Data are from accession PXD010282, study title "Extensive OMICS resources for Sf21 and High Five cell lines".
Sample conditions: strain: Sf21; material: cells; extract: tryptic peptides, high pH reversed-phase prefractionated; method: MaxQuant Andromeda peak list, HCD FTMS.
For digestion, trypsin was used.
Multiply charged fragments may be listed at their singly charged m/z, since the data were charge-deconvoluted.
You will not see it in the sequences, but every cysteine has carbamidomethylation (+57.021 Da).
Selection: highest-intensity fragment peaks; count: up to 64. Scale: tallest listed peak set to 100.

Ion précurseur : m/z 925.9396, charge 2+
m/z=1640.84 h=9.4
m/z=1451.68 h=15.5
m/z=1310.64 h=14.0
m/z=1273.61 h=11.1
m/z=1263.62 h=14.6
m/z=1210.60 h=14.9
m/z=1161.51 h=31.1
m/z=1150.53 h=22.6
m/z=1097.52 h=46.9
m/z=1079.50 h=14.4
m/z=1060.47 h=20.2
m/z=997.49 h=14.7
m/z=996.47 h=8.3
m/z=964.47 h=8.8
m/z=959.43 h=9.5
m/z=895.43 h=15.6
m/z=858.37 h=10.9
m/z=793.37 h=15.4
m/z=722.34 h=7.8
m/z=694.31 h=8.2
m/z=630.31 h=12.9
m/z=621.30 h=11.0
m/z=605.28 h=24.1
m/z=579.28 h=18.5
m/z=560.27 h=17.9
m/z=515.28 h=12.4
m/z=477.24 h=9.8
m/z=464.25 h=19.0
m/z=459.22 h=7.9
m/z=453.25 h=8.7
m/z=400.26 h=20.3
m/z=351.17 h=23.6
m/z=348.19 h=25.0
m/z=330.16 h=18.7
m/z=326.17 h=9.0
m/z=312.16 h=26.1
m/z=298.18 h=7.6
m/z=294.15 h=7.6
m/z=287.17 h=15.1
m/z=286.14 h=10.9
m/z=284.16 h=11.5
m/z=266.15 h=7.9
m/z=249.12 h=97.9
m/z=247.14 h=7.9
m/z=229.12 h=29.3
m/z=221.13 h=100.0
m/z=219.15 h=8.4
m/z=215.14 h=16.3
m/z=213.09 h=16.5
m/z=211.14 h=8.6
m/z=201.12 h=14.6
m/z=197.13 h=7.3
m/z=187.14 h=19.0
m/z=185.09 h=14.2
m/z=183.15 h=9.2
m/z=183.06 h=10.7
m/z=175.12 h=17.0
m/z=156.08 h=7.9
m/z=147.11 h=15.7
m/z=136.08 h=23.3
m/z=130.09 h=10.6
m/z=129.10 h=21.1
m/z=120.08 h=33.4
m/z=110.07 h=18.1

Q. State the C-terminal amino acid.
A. That is lysine (K).

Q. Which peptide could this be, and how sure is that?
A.
1. TFVETITTTYDDLGM[+15.9949]K, almost certain, 99%

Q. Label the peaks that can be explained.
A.
mz,ion
120.08,Imm-F
129.10,y1-H2O
130.09,y1-NH3
136.08,Imm-Y
147.11,y1
221.13,a2
249.12,b2
286.14,internal DLG
287.17,y3-CH4SO
294.15,y2
348.19,b3
351.17,y3
400.26,y4-CH4SO
459.22,b4-H2O
464.25,y4
477.24,b4
515.28,y5-CH4SO
560.27,b5-H2O
579.28,y5
630.31,y6-CH4SO
694.31,y6
793.37,y14-NH3 2+
1273.61,y11
1310.64,y12-CH4SO

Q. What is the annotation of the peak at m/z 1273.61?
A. Identity of m/z 1273.61: y11 - the last 11 residues (ITTTYDDLGMK), charge 1+.

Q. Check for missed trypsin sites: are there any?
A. It has none.